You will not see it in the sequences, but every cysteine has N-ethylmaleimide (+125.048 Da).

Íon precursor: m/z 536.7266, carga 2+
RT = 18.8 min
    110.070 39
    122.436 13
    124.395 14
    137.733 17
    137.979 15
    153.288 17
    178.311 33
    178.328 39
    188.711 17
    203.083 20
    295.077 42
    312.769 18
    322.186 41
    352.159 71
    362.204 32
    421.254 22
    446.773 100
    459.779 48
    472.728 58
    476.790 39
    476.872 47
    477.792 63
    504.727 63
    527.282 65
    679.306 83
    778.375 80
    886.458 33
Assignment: M[+15.9949]M[+15.9949]VAMDSGAK
Estimated confidence: 90%
Calculated monoisotopic mass: 1071.4399 Da | Intensity explained: 27% | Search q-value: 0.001 | Measured neutral mass: 1071.439 Da | Order taken from the database: A4-D6, S7-K10
Peak assignments: 362.204 y4 | 679.306 y7 | 778.375 y8 | 295.077 b2 | 504.727 precursor-CH4SO 2+

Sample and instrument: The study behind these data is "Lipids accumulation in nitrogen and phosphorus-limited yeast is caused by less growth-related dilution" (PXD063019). Species listed for the study: Yarrowia lipolytica and Rhodotorula toruloides. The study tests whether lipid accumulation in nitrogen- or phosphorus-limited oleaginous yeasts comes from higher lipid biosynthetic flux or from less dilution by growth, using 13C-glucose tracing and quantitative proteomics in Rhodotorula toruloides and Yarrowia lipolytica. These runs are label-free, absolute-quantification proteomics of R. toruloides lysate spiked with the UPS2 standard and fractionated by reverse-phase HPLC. The sample: strain: IFO0880; material: cells; method: label-free data-dependent acquisition, Orbitrap Fusion Lumos. The digesting enzyme was trypsin. Spectra were acquired by HCD fragmentation.